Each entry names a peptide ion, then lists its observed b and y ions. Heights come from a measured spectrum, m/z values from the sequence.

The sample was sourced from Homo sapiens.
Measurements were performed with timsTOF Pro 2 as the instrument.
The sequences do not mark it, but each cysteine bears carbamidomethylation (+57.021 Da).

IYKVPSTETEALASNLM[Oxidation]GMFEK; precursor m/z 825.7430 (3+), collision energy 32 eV
276.16[52] [y2]
405.25[66] [b3]
423.22[86] [y3]
504.32[44] [b4]
536.74[86] [y9²⁺]
554.26[82] [y4]
572.26[49] [y10²⁺]
574.80[59] [b10²⁺]
601.37[59] [b5]
610.31[94] [b11²⁺]
611.29[23] [y5]
666.86[54] [b12²⁺]
688.40[86] [b6]
702.37[64] [b13²⁺]
745.89[69] [b14²⁺]
758.32[10] [y6]
802.91[68] [b15²⁺]
859.45[100] [b16²⁺]
871.41[28] [y7]
932.97[81] [b17²⁺]
985.45[41] [y8]
986.46[41] [y18²⁺]
1027.00[32] [b19²⁺]
1072.48[23] [y9]
1100.54[48] [b20²⁺]
1143.52[23] [y10]
1219.62[20] [b11]

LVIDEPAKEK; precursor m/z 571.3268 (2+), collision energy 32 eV
404.25[25] [y3]
475.29[25] [y4]
570.31[10] [b5]
572.34[68] [y5]
701.38[78] [y6]
738.40[4] [b7]
816.41[100] [y7]
929.49[99] [y8]
995.54[4] [b9]
1028.56[18] [y9]

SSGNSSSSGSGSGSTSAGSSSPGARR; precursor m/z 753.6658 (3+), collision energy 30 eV
556.33[94] [y5]
567.29[70] [y12²⁺]
607.23[67] [b7]
639.31[60] [y14²⁺]
682.83[26] [y15²⁺]
694.26[67] [b8]
711.34[58] [y16²⁺]
751.29[63] [b9]
754.86[25] [y17²⁺]
783.37[99] [y18²⁺]
826.88[57] [y19²⁺]
870.40[89] [y20²⁺]
913.91[98] [y21²⁺]
957.43[78] [y22²⁺]
1014.45[100] [y23²⁺]

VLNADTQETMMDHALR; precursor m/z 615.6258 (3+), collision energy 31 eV
288.20[47] [y2]
359.24[41] [y3]
398.24[95] [b4]
496.30[21] [y4]
552.25[66] [y9²⁺]
611.33[60] [y5]
616.28[66] [y10²⁺]
666.81[58] [y11²⁺]
724.32[58] [y12²⁺]
742.37[22] [y6]
759.84[41] [y13²⁺]
816.86[45] [y14²⁺]
873.40[41] [y15²⁺]
873.41[81] [y7]
974.45[100] [y8]
1103.50[25] [y9]
1103.50[22] [b10]
1231.56[82] [y10]
1332.60[31] [y11]

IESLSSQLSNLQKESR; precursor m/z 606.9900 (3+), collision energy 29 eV
243.13[13] [b2]
262.15[6] [y2]
324.18[16] [y5²⁺]
330.17[6] [b3]
391.19[5] [y3]
437.74[8] [y7²⁺]
481.26[15] [y8²⁺]
519.29[6] [y4]
530.28[8] [b5]
537.80[13] [y9²⁺]
601.83[13] [y10²⁺]
645.34[22] [y11²⁺]
647.35[5] [y5]
688.86[34] [y12²⁺]
745.37[6] [b7]
745.40[22] [y13²⁺]
760.43[7] [y6]
788.92[100] [y14²⁺]
853.44[44] [y15²⁺]
874.47[13] [y7]
961.51[8] [y8]
1074.59[5] [y9]
1202.65[8] [y10]
1289.68[6] [y11]

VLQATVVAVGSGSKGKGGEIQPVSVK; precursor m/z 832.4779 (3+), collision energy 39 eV
341.22[45] [b3]
412.26[36] [b4]
432.28[100] [y4]
513.30[75] [b5]
529.33[26] [y5]
612.37[53] [b6]
657.39[74] [y6]
711.44[14] [b7]
735.92[55] [y15²⁺]
770.45[69] [b17²⁺]
779.43[63] [y16²⁺]
807.94[86] [y17²⁺]
857.48[41] [y18²⁺]
863.48[61] [b19²⁺]
881.55[38] [b9]
893.00[56] [y19²⁺]
942.53[63] [y20²⁺]
992.07[71] [y21²⁺]
1013.56[28] [y10]
1042.59[23] [y22²⁺]
1078.11[59] [y23²⁺]
1125.63[61] [b24²⁺]
1142.14[68] [y24²⁺]

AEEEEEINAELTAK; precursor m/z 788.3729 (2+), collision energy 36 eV
561.32[100] [y5]
588.21[61] [b5]
632.36[27] [y6]
717.26[72] [b6]
746.40[100] [y7]
859.49[62] [y8]
944.38[33] [b8]
988.53[13] [y9]
1246.62[68] [y11]
1358.60[62] [b12]

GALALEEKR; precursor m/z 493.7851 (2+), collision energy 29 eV
242.15[51] [b3]
303.21[55] [y2]
313.19[41] [b4]
432.26[63] [y3]
561.30[100] [y4]
674.38[67] [y5]
684.36[22] [b7]
745.42[89] [y6]
858.50[34] [y7]

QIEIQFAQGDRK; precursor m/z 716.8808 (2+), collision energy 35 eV
242.15[76] [b2]
303.21[75] [y2]
418.24[55] [y3]
475.26[97] [y4]
484.28[98] [b4]
603.32[62] [y5]
612.34[86] [b5]
674.36[22] [y6]
821.43[100] [y7]
949.48[68] [y8]
1062.57[73] [y9]
1191.61[48] [y10]

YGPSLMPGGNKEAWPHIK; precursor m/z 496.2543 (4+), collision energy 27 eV
260.20[26] [y2]
397.26[74] [y3]
494.31[100] [y4]
518.26[16] [b5]
590.32[52] [y10²⁺]
616.29[10] [b12²⁺]
618.83[53] [y11²⁺]
649.30[26] [b6]
667.35[96] [y12²⁺]
680.39[33] [y5]
732.87[65] [y13²⁺]
746.35[38] [b7]
751.42[49] [y6]
832.93[31] [y15²⁺]
880.47[66] [y7]
881.46[28] [y16²⁺]
1008.56[18] [y8]
1236.65[16] [y11]

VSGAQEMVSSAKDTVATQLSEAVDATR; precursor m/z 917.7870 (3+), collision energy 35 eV
276.17[47] [y2]
347.20[37] [y3]
443.22[35] [b5]
462.23[55] [y4]
481.25[46] [y9²⁺]
561.30[57] [y5]
572.27[43] [b6]
595.80[46] [y11²⁺]
631.32[50] [y12²⁺]
632.34[41] [y6]
696.33[71] [b14²⁺]
703.31[54] [b7]
745.86[59] [b15²⁺]
761.38[69] [y7]
781.38[60] [b16²⁺]
802.38[32] [b8]
831.90[48] [b17²⁺]
848.41[37] [y8]
888.46[62] [y17²⁺]
889.41[9] [b9]
895.93[39] [b18²⁺]
952.48[68] [b19²⁺]
961.49[46] [y9]
975.49[40] [y19²⁺]
976.44[8] [b10]
995.99[37] [b20²⁺]
1025.03[44] [y20²⁺]
1060.51[46] [b21²⁺]
1089.55[8] [y10]
1090.55[100] [y21²⁺]
1096.03[28] [b22²⁺]
1145.57[48] [b23²⁺]
1155.07[37] [y22²⁺]
1175.57[18] [b12]
1190.60[29] [y11]
1219.10[63] [y23²⁺]
1261.64[18] [y12]
1283.13[50] [y25²⁺]
1289.12[41] [b26²⁺]
1561.75[19] [b16]

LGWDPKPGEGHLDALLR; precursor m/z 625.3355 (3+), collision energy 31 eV
288.20[15] [y2]
357.19[34] [b3]
401.29[24] [y3]
419.25[22] [y7²⁺]
447.76[30] [y8²⁺]
472.22[33] [b4]
472.32[22] [y4]
540.79[21] [y10²⁺]
569.27[24] [b5]
587.35[23] [y5]
587.79[20] [b11²⁺]
589.32[100] [y11²⁺]
644.33[43] [b12²⁺]
653.37[21] [y12²⁺]
697.37[16] [b6]
700.44[29] [y6]
701.84[10] [b13²⁺]
701.89[77] [y13²⁺]
759.41[38] [y14²⁺]
793.90[22] [b15²⁺]
794.42[4] [b7]
837.49[11] [y7]
852.45[28] [y15²⁺]
880.96[18] [y16²⁺]
894.52[18] [y8]
980.48[20] [b9]
1023.56[15] [y9]
1037.51[9] [b10]
1080.58[3] [y10]
1174.56[8] [b11]
1177.63[16] [y11]
1402.78[7] [y13]

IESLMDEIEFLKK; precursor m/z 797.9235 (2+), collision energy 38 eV
243.13[83] [b2]
275.21[95] [y2]
330.17[98] [b3]
388.29[100] [y3]
443.25[85] [b4]
535.36[94] [y4]
574.29[32] [b5]
664.40[14] [y5]
689.32[81] [b6]
777.49[40] [y6]
818.36[45] [b7]
906.53[69] [y7]
931.44[43] [b8]
1021.56[41] [y8]
1060.49[52] [b9]
1152.60[69] [y9]
1207.56[27] [b10]
1265.68[49] [y10]
1320.64[14] [b11]
1352.71[22] [y11]
1481.76[41] [y12]